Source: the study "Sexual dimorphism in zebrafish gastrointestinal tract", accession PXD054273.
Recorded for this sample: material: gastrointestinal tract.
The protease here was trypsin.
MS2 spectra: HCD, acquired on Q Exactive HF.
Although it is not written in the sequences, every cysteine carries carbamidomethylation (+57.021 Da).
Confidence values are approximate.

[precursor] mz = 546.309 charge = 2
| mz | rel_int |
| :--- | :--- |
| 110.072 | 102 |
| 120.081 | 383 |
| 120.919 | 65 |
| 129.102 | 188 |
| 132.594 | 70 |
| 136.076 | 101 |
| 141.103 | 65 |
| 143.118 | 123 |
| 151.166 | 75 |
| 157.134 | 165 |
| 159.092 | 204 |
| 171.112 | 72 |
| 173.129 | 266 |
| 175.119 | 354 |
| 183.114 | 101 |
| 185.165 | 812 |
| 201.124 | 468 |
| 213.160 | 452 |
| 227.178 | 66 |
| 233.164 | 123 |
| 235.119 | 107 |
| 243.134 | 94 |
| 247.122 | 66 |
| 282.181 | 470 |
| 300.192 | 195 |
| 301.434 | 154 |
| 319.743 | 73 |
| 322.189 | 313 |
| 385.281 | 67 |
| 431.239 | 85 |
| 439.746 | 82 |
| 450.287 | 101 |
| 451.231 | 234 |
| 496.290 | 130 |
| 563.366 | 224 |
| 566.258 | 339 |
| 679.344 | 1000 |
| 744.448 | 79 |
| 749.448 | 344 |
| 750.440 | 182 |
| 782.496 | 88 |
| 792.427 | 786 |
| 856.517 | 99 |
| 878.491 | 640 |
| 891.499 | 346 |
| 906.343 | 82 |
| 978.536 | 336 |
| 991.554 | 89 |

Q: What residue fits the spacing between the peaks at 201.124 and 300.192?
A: The gap equals 99.068 and corresponds to valine (V), which has a residue mass of 99.068.

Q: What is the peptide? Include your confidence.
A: LSVIIDEFR
Probability correct: 0.99

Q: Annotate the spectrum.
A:
120.08 immonium F
173.13 a2
175.12 y1
183.11 b2-H2O
201.12 b2
227.18 int II
282.18 b3-H2O
300.19 b3
322.19 y2
451.23 y3
566.26 y4
679.34 y5
792.43 y6
891.50 y7
978.54 y8
Apparently also in the isolation window: VLEWIFKR, 2+, precursor 545.82. Ions: b2 213.16, y3 450.29, y4 563.37, y5 749.45, y6 878.49